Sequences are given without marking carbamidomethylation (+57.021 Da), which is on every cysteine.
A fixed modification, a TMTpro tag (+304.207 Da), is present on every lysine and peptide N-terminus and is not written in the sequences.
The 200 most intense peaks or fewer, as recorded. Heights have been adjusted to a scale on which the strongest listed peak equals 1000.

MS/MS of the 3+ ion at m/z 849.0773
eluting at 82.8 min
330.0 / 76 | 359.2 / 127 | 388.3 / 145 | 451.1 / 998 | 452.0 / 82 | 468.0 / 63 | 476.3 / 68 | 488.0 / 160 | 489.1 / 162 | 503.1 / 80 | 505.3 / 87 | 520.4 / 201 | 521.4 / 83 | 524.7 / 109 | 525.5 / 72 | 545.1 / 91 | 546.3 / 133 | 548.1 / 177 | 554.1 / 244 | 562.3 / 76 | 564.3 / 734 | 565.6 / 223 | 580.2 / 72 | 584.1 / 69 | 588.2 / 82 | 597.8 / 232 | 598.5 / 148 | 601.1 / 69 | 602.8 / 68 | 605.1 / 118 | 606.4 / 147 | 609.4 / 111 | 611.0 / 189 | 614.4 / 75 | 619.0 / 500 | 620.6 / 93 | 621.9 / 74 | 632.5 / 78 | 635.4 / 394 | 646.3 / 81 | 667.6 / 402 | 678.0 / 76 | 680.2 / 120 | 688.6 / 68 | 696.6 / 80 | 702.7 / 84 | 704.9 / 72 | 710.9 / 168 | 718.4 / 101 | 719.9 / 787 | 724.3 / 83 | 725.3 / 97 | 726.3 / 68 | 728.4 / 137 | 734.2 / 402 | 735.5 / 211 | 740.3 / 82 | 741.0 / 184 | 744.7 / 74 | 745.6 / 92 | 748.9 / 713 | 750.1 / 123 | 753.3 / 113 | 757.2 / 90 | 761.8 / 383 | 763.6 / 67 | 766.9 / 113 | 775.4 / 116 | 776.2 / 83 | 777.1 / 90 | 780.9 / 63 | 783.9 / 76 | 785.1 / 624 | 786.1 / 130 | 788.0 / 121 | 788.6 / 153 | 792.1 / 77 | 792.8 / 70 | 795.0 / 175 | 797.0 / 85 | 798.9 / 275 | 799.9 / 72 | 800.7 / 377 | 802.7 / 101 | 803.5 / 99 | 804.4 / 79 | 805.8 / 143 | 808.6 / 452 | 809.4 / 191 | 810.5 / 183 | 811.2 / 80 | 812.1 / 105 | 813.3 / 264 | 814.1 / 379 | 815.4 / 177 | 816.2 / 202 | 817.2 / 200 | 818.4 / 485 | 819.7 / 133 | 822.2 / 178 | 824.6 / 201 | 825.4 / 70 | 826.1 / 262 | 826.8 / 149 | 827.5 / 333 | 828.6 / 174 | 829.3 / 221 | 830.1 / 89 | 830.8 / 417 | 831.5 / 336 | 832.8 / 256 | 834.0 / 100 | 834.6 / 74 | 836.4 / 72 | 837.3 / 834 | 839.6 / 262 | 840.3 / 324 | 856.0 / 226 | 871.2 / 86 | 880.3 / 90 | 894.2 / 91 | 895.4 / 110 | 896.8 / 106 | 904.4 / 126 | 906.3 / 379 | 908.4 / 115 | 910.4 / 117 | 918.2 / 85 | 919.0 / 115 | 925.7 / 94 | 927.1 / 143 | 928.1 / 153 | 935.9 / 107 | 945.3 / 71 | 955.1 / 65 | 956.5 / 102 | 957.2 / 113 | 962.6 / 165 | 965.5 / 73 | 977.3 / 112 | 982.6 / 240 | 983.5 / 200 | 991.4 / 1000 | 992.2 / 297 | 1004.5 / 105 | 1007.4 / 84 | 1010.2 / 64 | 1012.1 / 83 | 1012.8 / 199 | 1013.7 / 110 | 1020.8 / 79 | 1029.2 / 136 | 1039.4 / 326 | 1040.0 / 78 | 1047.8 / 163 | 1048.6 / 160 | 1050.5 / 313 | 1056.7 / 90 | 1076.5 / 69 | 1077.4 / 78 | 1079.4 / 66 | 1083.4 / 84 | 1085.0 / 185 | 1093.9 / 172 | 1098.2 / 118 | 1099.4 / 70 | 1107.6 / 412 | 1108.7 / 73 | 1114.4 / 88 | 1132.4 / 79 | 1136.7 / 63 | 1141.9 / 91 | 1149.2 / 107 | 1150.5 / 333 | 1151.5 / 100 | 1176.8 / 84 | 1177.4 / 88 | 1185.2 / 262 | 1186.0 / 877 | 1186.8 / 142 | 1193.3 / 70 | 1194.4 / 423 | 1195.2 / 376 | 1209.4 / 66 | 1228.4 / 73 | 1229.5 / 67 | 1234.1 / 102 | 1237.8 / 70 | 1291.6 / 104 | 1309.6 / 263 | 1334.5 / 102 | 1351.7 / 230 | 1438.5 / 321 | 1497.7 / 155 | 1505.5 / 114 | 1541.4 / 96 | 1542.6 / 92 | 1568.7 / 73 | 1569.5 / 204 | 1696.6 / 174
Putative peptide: SLTNQSDWDSPYLDMELAR
Probability: 99%
Modifications: only the fixed ones | Calculated monoisotopic mass: 2544.2127 Da | Error: -1.0 ppm | Intensity explained: 20% | Cleavages seen: 14 of 18 | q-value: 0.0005 | Organism: Homo sapiens | Precursor neutral mass: 2544.210 Da | Order taken from the database: T3-S6, Y12-L13
Explained peaks: y3 at 359.2 | y4 at 488.0 | b2 at 505.3 | y9++ at 554.1 | b3-H2O at 588.2 | y10++ at 597.8 | y5-H2O at 601.1 | y5 at 619.0 | b10++ at 719.9 | y6 at 734.2 | y13++ at 805.8 | b13++ at 906.3 | y8 at 1010.2 | b7 at 1050.5 | y18++ at 1077.4 | b16++ at 1093.9 | y9 at 1107.6 | y9 M+1 at 1108.7 | b17++ at 1150.5 | b18++ at 1186.0 | y10 at 1194.4 | y10 M+1 at 1195.2 | y11 at 1309.6 | b10 at 1438.5

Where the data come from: The biological material was derived from Homo sapiens. Proteolysis: trypsin. Instrument: Orbitrap Fusion Lumos (fragmentation by CID). Fragment m/z values are accurate only to about 0.5.